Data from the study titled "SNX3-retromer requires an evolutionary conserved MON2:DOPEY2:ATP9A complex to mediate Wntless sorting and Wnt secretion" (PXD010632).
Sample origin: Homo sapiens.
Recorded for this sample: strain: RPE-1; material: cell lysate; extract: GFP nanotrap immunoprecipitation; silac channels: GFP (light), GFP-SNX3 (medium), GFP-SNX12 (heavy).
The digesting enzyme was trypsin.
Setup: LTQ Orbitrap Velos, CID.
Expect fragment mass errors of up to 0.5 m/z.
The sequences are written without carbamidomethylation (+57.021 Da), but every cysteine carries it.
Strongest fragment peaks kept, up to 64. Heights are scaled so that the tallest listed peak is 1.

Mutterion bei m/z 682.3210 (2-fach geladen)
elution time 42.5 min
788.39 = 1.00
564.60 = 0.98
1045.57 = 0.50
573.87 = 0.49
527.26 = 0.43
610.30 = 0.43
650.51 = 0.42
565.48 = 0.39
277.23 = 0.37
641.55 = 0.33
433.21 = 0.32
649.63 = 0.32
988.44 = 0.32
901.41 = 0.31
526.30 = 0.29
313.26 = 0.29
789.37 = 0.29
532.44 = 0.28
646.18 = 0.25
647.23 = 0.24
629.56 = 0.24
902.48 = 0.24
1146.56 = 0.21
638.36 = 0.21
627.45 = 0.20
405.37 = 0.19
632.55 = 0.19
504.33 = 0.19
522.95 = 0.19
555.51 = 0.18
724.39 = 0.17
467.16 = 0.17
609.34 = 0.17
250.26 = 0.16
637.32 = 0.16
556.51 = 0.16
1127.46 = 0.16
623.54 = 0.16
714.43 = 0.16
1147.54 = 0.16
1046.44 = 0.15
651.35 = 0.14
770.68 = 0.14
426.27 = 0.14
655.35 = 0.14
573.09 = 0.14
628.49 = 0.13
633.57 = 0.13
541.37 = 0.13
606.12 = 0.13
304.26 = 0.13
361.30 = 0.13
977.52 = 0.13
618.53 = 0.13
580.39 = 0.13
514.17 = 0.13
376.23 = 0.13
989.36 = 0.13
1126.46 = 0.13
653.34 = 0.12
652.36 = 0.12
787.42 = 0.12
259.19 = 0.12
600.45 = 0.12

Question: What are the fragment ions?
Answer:
313.26 → y_2+ +QR(+10.01)
426.27 → y_3+ +L
527.26 → y_4+ +T
788.39 → y_6+ +NM(+15.99)
901.41 → y_7+ +L
988.44 → y_8+ +S
1045.57 → y_9+ +G
1146.56 → y_10+ +T
573.87 → y_10++
376.23 → b_4+
789.37 → y_6+ 13C
989.36 → y_8+ 13C
1046.44 → y_9+ 13C
1147.54 → y_10+ 13C

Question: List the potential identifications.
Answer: GCTGSLNM(+15.99)TLQR(+10.01)
Posterior probability: 99%

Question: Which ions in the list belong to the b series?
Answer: b4.

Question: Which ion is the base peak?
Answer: m/z 788.39 is due to y_6+, that is, the last 6 residues (NMTLQR), charge 1+.